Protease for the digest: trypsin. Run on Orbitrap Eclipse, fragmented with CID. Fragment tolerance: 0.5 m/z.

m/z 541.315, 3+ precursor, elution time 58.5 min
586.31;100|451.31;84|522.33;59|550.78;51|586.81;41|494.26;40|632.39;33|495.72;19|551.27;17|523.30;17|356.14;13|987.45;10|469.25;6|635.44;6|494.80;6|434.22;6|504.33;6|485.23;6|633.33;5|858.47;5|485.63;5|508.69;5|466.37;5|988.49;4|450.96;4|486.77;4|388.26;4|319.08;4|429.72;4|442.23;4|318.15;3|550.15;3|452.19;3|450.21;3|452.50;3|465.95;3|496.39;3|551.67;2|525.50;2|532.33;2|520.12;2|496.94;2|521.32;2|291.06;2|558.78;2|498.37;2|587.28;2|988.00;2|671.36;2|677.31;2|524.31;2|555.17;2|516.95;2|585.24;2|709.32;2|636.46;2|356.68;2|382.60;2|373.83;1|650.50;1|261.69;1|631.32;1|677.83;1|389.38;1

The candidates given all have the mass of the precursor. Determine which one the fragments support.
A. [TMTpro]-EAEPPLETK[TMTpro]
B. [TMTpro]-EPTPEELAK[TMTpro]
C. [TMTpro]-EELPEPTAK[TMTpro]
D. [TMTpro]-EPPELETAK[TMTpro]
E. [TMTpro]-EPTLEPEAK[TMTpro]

Chosen: B ([TMTpro]-EPTPEELAK[TMTpro]).

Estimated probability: 0.99
Fragment matches: b8^2+ at 586.31 | y1 at 451.31 | y2 at 522.33 | b7^2+ at 550.78 | b6^2+ at 494.26 | b3 at 632.39 | y6^2+ at 495.72 | y2 isotope at 523.30 | b4-18^2+ at 356.14 | b6 at 987.45 | y3 at 635.44 | b1 at 434.22 | y2-18 at 504.33 | b3 isotope at 633.33 | b5 at 858.47 | b5^2+ at 429.72 | y1 isotope at 452.19 | y3 isotope at 636.46